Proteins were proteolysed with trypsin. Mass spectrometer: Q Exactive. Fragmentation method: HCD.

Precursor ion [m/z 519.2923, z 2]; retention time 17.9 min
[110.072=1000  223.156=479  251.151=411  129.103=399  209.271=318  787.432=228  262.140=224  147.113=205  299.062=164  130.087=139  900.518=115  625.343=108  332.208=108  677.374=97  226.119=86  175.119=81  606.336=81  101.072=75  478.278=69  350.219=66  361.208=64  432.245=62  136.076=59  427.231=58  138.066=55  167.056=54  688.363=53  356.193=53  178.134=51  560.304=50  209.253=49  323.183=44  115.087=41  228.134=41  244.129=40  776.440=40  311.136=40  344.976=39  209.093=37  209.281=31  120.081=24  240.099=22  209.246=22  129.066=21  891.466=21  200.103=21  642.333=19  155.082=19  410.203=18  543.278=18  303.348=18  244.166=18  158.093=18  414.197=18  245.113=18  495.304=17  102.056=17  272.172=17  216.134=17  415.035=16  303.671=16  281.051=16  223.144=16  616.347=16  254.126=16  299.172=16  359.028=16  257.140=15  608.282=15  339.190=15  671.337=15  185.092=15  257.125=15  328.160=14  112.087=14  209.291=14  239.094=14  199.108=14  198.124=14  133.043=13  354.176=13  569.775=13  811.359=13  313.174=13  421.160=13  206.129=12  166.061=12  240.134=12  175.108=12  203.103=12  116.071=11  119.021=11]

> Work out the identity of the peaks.
147.113 y1+ +K
262.140 y2+ +D
361.208 y3+ +V
432.245 y4+ +A
560.304 y5+ +Q
688.363 y6+ +Q
787.432 y7+ +V
900.518 y8+ +L
251.151 b2+ +HL
350.219 b3+ +V
478.278 b4+ +Q
606.336 b5+ +Q
303.671 b5++
677.374 b6+ +A
339.190 b6++
776.440 b7+ +V
891.466 b8+ +D
129.103 y1-H2O+
130.087 y1-NH3+
244.129 y2-H2O+
245.113 y2-NH3+
543.278 y5-NH3+
671.337 y6-NH3+
332.208 b3-H2O+
223.156 a2+
200.103 int. QA
228.134 int. VQ
257.125 int. QQ
299.172 int. QAV
328.160 int. QQA
356.193 int. VQQ
414.197 int. QAVD
427.231 int. VQQA
101.072 imm(Q)
110.072 imm(H)

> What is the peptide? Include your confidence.
HLVQQAVDK [0.99]

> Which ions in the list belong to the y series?
y1, y2, y3, y4, y5, y6, y7 and y8.

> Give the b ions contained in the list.
b2, b3, b4, b5, b6, b7 and b8.